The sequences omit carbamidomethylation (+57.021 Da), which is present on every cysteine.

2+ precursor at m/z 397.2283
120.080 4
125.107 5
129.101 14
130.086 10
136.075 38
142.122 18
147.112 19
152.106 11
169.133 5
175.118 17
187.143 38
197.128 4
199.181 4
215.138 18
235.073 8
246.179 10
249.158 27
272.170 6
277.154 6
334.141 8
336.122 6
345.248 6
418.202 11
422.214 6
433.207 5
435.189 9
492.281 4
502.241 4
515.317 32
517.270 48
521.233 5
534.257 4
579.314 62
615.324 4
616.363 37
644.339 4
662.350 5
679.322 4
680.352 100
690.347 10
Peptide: LTSM[Oxidation]VVK [secure]
Mods: oxidation on M4
Chemical formula: C34H64N8O11S
Theoretical neutral mass: 792.4415 Da
Intensity explained: 46%
Bonds covered: 5 of 6
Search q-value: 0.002
Protein: PCI domain-containing protein (rpn-5, Q19324)
Position in protein: 167-173
Taxon: Caenorhabditis elegans
Neutral mass: 792.442 Da
Stretches of unproven order: L1-T2
Ion assignments: [(147.112, "y_1"), (246.179, "y_2"), (345.248, "y_3"), (492.281, "y_4"), (579.314, "y_5"), (215.138, "b_2"), (129.101, "y_1-H2O"), (130.086, "y_1-NH3"), (515.317, "y_5-CH4SO"), (616.363, "y_6-CH4SO"), (662.350, "y_6-H2O"), (197.128, "b_2-H2O"), (187.143, "a_2"), (235.073, "internal-SM[Oxidation]"), (334.141, "internal-SM[Oxidation]V"), (336.122, "internal-TSM[Oxidation]"), (433.207, "internal-SM[Oxidation]VV"), (435.189, "internal-TSM[Oxidation]V")]

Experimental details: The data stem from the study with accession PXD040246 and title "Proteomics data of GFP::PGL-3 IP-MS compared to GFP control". The sample originates from Caenorhabditis elegans. Conditions of this sample: material: embryos; treatment: heat stress (26 °C); extract: GFP-Trap immunoprecipitation. Cleaved with trypsin. These are HCD spectra acquired on Orbitrap Exploris 480.